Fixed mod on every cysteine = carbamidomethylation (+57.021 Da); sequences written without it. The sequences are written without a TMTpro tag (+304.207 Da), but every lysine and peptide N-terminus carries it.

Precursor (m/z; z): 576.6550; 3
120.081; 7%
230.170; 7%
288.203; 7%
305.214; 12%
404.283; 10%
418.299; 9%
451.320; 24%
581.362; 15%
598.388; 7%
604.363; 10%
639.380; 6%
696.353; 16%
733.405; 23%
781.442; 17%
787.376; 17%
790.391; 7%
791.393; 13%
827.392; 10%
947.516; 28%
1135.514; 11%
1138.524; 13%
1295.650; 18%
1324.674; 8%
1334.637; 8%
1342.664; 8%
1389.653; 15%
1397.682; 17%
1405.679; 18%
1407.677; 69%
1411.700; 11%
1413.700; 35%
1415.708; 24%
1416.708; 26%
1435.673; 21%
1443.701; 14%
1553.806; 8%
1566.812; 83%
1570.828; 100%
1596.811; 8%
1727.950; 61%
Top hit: no peptide assigned

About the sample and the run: Taxon: Rattus norvegicus. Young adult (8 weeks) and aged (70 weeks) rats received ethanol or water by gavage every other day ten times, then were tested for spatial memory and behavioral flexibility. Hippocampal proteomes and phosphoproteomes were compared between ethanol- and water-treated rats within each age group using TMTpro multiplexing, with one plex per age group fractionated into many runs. Conditions of this sample: material: hippocampus; time: aged (70 weeks old at start); tmt mix: ethanol gavage and water gavage rats; fraction: 4. Proteolysis was carried out with trypsin. Instrument = Q Exactive HF.